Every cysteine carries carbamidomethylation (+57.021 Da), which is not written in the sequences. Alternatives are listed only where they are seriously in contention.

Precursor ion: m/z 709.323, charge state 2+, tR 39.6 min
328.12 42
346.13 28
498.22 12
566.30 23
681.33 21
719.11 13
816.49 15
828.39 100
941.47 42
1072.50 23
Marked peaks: 566.30 (y4+); 681.33 (y5+ +D); 828.39 (y6+ +F); 941.47 (y7+ +I); 1072.50 (y8+ +M); 346.13 (b3+ +ESE)
Candidate: ESEMIFDYDLR
Chance of being right: 99%
PTMs: none
Chemical formula: C62H92N14O22S
Theoretical neutral mass: 1416.6231 Da
Matched intensity: 74%
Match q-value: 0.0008
Neutral mass: 1416.631 Da

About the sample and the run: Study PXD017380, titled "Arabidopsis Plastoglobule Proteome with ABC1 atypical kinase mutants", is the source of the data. Derived from Arabidopsis thaliana. Conditions of this sample: strain: Col-0; time: 2.5 weeks growth; medium: soil, 16 hour photoperiod. The digestion used trypsin. Spectrometer: Q Exactive.